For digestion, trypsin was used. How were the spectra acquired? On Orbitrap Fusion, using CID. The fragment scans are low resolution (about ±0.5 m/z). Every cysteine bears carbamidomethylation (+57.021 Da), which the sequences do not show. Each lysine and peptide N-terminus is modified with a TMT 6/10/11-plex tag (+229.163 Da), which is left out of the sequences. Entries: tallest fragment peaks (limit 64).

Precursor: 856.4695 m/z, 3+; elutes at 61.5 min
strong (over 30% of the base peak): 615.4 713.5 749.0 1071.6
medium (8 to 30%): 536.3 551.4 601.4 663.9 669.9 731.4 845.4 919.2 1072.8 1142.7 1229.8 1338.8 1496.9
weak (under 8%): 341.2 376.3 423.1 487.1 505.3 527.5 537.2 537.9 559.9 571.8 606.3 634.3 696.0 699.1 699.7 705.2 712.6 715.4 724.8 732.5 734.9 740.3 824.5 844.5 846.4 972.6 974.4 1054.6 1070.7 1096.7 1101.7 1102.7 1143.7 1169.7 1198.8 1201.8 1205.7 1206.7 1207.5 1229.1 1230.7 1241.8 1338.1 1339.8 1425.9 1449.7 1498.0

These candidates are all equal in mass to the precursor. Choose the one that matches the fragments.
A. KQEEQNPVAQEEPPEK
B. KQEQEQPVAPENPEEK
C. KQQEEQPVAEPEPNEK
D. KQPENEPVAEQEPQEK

Answer: B
How many b and y ions match? 10 for A, 29 for B, 24 for C and 5 for D.

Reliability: 0.99
Peaks accounted for: y1 at 376.3, y2 at 505.3, y4 at 731.4, y5 at 845.4, y6 at 974.4, y7 at 1071.6, y7++ at 536.3, y8 at 1142.7, y8++ at 571.8, y9 at 1241.8, y10 at 1338.8, y10++ at 669.9, b3 at 844.5, b5 at 1101.7, b5++ at 551.4, b6 at 1229.8, b6++ at 615.4, b7++ at 663.9, b8 at 1425.9, b8++ at 713.5, b9 at 1496.9, b9++ at 749.0, b12++ at 919.2, b15++ at 1096.7, y4 isotope at 732.5, y5 isotope at 846.4, y7 isotope at 1072.8, b5 isotope at 1102.7, y8 isotope at 1143.7, b6 isotope at 1230.7, y10 isotope at 1339.8, b9 isotope at 1498.0